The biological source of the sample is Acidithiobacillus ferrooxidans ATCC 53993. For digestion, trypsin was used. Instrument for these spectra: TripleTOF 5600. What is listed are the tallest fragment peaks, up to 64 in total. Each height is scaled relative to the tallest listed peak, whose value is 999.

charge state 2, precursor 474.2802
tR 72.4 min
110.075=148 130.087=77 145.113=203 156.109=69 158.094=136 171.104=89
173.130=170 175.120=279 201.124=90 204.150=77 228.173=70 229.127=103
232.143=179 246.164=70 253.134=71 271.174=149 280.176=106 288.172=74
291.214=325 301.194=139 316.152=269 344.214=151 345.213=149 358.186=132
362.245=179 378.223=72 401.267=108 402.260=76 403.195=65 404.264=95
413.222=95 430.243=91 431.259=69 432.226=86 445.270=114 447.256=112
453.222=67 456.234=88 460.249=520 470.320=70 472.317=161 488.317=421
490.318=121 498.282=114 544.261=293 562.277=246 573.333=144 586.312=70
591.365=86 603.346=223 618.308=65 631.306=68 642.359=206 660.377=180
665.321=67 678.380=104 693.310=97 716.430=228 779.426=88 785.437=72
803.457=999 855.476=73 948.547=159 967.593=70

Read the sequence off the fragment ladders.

At charge 2+, a precursor m/z of 474.2802 gives a neutral mass of 946.546 Da.

y ladder as read from the C-terminus, with water plus a proton (19.018) as the base:
y1 175.120: +156.102 = R
y? 488.317: +313.197 = a stretch of undetermined residues
y? 603.346: +115.029 = D
y? 716.430: +113.084 = L/I
How far from the last y ion to MH+? 231.12 = S with the terminal +144.10

b-ion series, N-terminus onward, starting at 1.007 (a proton):
b1 232.143: +231.136 = S with the terminal +144.10
b3 460.249: +228.106 = maybe D + L/I, or E + V, or M + P; order not shown
b4 573.333: +113.084 = L/I
b5 660.377: +87.044 = S
Interval from the last b ion to the full peptide (MH+ less H2O): 269.17 = maybe L/I + R; order not shown

Joining the ladders at b 660.377 and y 175.120: 113.06 = L/I

Assigned peptide [iTRAQ4plex]-SLDLSLR, theoretical mass 946.557 Da. The mass differences alone cannot distinguish L from I.

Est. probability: 99%
Fragment ions:
460.249 → b3
488.317 → y4
175.120 → y1
316.152 → int DLS
716.430 → y6
603.346 → y5
642.359 → b5-H2O
660.377 → b5
232.143 → b1
271.174 → y2-NH3
573.333 → b4
158.094 → y1-NH3
204.150 → a1
586.312 → y5-NH3